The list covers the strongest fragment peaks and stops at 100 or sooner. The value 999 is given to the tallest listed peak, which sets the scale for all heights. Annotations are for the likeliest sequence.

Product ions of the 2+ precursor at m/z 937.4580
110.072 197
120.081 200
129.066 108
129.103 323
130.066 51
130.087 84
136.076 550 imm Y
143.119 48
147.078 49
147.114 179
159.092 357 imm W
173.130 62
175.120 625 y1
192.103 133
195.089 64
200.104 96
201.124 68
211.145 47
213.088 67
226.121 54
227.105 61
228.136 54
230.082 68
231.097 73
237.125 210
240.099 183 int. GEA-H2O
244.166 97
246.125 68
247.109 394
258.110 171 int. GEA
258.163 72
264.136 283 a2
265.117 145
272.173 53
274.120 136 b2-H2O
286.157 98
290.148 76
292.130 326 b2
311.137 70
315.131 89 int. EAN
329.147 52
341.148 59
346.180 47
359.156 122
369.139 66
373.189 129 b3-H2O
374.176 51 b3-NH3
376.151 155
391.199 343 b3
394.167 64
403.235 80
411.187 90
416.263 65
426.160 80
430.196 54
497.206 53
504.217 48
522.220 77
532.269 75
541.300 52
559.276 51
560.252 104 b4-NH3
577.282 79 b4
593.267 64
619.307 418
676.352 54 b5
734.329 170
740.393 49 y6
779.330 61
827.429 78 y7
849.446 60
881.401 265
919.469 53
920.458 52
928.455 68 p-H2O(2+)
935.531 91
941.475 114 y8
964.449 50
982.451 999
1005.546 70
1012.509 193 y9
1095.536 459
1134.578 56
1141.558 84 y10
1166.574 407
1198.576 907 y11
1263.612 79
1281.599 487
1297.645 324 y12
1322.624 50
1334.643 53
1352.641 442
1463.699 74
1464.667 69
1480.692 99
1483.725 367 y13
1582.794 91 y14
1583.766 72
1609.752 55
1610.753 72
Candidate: QYVWVGEANSSTYTIR
Confidence: 0.99
Elemental formula: C84H124N22O27 | Theoretical neutral mass: 1872.9006 Da | Precursor mass error: +0.4 ppm | Cleavages seen: 10 of 15 | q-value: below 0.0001 | Order not shown by the fragments: Q1-Y2, S11-I15
Likely co-fragmented peptide: YTEQADAITFDSEIDR, 2+, precursor 937.43. Ions: y2 290.15, y3 403.24, b4 522.22, y5 619.31, b7 779.33, y7 881.40, y8 982.45, y9 1095.54, y10 1166.57, y11 1281.60, y12 1352.64, y13 1480.69, y14 1609.75

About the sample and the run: Proteolysis was carried out with trypsin. Fragmentation was carried out by HCD.